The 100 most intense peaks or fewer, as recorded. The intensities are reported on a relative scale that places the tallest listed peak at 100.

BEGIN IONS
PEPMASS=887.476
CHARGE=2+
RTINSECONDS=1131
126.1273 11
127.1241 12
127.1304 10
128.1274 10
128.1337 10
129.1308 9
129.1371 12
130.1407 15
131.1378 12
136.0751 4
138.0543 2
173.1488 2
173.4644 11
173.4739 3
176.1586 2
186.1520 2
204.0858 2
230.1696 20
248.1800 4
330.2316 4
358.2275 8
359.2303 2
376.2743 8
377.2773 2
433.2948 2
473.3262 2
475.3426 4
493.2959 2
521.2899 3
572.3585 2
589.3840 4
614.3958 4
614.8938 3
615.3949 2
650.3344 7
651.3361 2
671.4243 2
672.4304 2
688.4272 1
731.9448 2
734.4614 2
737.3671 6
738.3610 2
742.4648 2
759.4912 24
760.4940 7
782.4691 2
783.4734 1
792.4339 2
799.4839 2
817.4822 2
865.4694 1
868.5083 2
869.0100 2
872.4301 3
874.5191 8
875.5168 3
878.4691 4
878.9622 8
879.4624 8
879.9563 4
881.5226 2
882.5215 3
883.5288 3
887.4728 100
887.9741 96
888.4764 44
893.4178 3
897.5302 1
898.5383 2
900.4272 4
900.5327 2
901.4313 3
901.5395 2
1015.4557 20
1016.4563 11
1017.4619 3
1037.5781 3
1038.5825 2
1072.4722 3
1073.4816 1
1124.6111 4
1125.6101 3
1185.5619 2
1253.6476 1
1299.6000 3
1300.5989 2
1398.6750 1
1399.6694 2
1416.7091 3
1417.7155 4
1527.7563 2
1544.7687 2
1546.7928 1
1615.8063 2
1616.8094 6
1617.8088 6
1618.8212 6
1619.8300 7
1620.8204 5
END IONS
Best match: (+229.16)-QYESYN(+0.98)GINVK(+229.16) [very strong, 99%]
Mods: a TMT 6/10/11-plex tag on the N-terminus, deamidation on N6 and a TMT 6/10/11-plex tag on K11; Chemical formula: C74[13C]8H126N16[15N]2O25; Backbone bonds with an ion: 10 of 10; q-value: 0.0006; Source protein: Vacuolar protein sorting-associated protein 26-like protein (CTHT_0009750, G0S0E6); Taxon: Chaetomium thermophilum
Peak identities:
mz,ion
126.1273,reporter
127.1241,reporter
127.1304,reporter
128.1274,reporter
128.1337,reporter
129.1308,reporter
129.1371,reporter
130.1407,reporter
131.1378,reporter
136.0751,imm. Y
230.1696,intact tag
330.2316,a1+
358.2275,b1+
359.2303,b1+ isotope
376.2743,y1+
377.2773,y1+ isotope
475.3426,y2+
493.2959,a2+
521.2899,b2+
572.3585,y3-NH3+
589.3840,y3+
650.3344,b3+
651.3361,b3+ isotope
737.3671,b4+
742.4648,y5-NH3+
759.4912,y5+
760.4940,y5+ isotope
872.4301,a5+
874.5191,y6+
875.5168,y6+ isotope
878.4691,precursor-H2O++
878.9622,precursor-NH3++
879.4624,precursor-NH3++ isotope
879.9563,precursor-NH3++ 2nd isotope
887.4728,precursor++
887.9741,precursor++ isotope
888.4764,precursor++ 2nd isotope
900.4272,b5+
901.4313,b5+ isotope
1015.4557,b6+
1016.4563,b6+ isotope
1017.4619,b6+ 2nd isotope
1037.5781,y7+
1038.5825,y7+ isotope
1072.4722,b7+
1073.4816,b7+ isotope
1124.6111,y8+
1125.6101,y8+ isotope
1185.5619,b8+
1253.6476,y9+
1299.6000,b9+
1300.5989,b9+ isotope
1398.6750,b10+
1399.6694,b10+ isotope
1416.7091,y10+
1417.7155,y10+ isotope

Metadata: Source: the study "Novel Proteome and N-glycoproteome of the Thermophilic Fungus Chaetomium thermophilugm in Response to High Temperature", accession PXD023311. The sample was sourced from Thermochaetoides thermophila. The sample: strain: CGMCC 3.17990; material: mycelium; medium: CCM medium; time: 3 days growth; temperature: 30, 50 and 55 °C mixed in one TMT set; fraction: 13. Protein digestion was performed with trypsin. Instrument = Q Exactive Plus; fragmentation = HCD.